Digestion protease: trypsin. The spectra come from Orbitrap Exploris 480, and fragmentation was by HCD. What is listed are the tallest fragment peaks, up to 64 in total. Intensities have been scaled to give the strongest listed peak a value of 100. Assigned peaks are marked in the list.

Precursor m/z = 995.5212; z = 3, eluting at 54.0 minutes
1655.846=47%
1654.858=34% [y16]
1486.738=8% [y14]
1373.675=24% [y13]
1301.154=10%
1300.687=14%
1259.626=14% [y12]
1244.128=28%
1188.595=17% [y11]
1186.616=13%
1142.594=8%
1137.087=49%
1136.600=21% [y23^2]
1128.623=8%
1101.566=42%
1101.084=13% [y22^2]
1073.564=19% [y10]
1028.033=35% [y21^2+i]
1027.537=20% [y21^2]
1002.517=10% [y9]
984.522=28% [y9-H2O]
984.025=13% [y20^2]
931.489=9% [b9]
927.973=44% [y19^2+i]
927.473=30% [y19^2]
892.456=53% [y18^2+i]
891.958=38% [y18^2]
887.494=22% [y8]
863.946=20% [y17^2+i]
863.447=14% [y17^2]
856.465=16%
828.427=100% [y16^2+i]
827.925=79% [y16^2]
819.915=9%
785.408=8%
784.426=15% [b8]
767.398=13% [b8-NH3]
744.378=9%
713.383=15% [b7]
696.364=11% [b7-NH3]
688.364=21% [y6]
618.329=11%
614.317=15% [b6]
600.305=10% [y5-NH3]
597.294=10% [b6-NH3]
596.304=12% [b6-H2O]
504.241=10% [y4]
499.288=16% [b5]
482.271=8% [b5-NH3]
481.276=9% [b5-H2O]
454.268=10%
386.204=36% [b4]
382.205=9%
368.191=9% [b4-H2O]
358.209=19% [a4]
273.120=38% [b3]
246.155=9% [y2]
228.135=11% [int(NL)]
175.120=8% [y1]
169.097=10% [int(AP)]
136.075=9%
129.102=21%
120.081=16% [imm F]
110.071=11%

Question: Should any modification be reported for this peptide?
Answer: None.

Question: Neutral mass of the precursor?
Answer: A neutral mass of 2983.542 Da follows from (m/z − 1.00728) × 3.

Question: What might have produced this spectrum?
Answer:
* SANLLDVAFSLAGAPALNADADAKAIEEAR | secure

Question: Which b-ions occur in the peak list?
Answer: b3, b4, b5, b6, b7, b8 and b9.

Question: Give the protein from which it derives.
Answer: Uncharacterized protein (Amuc_1599, B2ULN2), residues 342 to 371.